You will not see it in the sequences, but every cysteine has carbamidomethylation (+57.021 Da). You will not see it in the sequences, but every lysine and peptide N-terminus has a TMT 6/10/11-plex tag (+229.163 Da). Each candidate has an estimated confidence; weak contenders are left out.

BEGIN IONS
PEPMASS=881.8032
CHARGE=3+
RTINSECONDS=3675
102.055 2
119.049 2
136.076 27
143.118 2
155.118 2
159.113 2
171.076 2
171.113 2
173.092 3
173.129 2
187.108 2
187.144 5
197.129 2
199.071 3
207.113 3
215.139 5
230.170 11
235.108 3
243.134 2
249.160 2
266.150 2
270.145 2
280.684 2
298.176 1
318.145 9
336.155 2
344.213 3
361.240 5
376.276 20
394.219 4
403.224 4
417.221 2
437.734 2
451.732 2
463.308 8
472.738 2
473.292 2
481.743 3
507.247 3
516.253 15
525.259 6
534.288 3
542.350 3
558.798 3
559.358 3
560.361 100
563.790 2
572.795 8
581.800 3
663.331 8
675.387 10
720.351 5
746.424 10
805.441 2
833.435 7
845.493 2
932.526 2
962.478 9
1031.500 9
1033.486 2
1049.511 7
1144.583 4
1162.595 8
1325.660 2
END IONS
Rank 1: NW[Trp->Kynurenin]EGLESLYATLTSVADPSK
How sure: 90%
PTMs: oxidation to kynurenine on W2
Elemental formula: C112[13C]8H189N25[15N]2O39
Precursor error: +1.2 ppm
Share of listed intensity explained: 78%
Backbone bonds with an ion: 16 of 19
Precursor neutral mass: 2642.388 Da
Peak assignments:
  102.055 immonium E
  136.076 immonium Y
  143.118 internal-GL-CO
  159.113 internal-SV-CO
  171.113 internal-GL
  173.092 internal-AT
  187.108 internal-SV
  187.144 internal-TL-CO
  197.129 internal-TL-H2O
  207.113 internal-YA-CO
  215.139 internal-TL
  230.170 whole tag
  235.108 internal-YA
  243.134 internal-LE
  280.684 y3++
  318.145 internal-YAT-H2O
  336.155 internal-YAT
  344.213 b1+
  376.276 y1+
  463.308 y2+
  534.288 b2+
  542.350 y3-H2O+
  560.361 y3+
  663.331 b3+
  675.387 y4+
  720.351 b4+
  746.424 y5+
  805.441 a5+
  833.435 b5+
  845.493 y6+
  932.526 y7+
  962.478 b6+
  1031.500 b7-H2O+
  1049.511 b7+
  1144.583 b8-H2O+
  1162.595 b8+
  1325.660 b9+

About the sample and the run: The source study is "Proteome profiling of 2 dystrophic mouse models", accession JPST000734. Species sampled: Mus musculus. Sample details: strain: C57BL/6 background; material: tibialis anterior muscle; health: mixed: healthy and Duchenne muscular dystrophy models; time: 16 weeks of age; multiplexed genotypes: wild type, mdx, mdx52 (3 mice each); fraction: IEF fraction 23. The protein sample was treated with trypsin for digestion. Acquisition: HCD on Q Exactive.